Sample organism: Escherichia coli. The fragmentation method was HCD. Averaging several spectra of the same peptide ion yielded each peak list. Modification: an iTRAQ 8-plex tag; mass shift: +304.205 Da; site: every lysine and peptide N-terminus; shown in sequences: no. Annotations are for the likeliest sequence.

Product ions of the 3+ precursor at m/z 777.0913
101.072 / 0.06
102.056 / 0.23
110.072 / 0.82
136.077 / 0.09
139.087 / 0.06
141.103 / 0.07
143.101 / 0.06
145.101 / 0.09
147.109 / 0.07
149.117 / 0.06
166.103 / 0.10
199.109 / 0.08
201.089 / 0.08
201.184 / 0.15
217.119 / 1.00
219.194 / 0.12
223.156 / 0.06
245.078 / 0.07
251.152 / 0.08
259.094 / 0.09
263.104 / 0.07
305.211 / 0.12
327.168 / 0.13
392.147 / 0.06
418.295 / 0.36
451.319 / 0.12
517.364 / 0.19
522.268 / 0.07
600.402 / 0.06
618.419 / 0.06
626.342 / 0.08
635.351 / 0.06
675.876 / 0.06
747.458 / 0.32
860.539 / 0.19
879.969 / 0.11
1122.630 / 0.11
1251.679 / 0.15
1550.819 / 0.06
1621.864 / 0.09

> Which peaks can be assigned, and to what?
* 101.072 = Q immonium
* 102.056 = y1-H2O
* 110.072 = H immonium
* 199.109 = y2-H2O
* 201.089 = int AE
* 217.119 = y2
* 223.156 = int HL-CO
* 245.078 = int DE
* 251.152 = int HL
* 263.104 = int FD
* 305.211 = intact tag
* 327.168 = y3-H2O
* 392.147 = int FDE
* 418.295 = b1
* 517.364 = b2
* 600.402 = b3-H2O
* 618.419 = b3
* 747.458 = b4
* 860.539 = b5
* 879.969 = b13^2
* 1122.630 = b7
* 1251.679 = b8
* 1550.819 = b11
* 1621.864 = b12

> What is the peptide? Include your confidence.
  IVTEIFDEVAEAHLIQPT (prob. 99%)

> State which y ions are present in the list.
y2.

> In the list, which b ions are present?
b1, b2, b3, b4, b5, b7, b8, b11, b12 and b13.

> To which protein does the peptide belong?
Lysine--tRNA ligase, heat inducible (lysU, P0A8N5), residues 371 to 388.